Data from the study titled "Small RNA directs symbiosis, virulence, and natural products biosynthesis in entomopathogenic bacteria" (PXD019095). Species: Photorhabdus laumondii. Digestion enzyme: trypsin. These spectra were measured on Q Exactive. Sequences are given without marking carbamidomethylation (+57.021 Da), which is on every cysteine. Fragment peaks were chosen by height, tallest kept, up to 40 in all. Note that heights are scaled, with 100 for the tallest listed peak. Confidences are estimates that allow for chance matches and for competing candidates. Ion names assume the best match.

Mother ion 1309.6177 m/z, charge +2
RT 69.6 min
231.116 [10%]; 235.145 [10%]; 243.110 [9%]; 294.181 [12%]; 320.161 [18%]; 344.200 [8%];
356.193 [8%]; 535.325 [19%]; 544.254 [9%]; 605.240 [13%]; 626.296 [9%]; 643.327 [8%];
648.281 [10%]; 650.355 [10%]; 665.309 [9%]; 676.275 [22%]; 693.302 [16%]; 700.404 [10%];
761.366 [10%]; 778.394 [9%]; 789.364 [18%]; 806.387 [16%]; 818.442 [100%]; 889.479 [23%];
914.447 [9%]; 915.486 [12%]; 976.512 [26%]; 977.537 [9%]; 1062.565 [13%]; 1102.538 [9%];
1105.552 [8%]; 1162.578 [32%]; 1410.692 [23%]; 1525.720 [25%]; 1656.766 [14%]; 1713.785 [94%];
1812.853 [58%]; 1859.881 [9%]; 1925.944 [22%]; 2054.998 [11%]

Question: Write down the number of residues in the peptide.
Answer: Number of residues: 25.

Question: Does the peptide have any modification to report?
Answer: No.

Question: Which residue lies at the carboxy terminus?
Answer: Lysine (K)

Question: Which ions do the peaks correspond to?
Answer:
y2 294.181
y4 535.325
y5 650.355
y7 818.442
y8 889.479
y9 976.512
y10 1105.552
y11 1162.578
y13 1410.692
y14 1525.720
y15 1656.766
y16 1713.785
y17 1812.853
y18 1925.944
b3 320.161
b7 693.302
b8 806.387
b6-17 605.240
b7-17 676.275
b8-17 789.364
a2 235.145
a7 665.309
a8 778.394
internal NGA 243.110
internal NGAI 356.193

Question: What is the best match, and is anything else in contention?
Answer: YVGMNGAIVGMDTFGESAPADQLFK
Confidence: 99%

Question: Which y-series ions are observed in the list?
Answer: y2, y4, y5, y7, y8, y9, y10, y11, y13, y14, y15, y16, y17 and y18.

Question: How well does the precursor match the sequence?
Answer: Error in ppm: +0.6 (calculated m/z 1309.6169).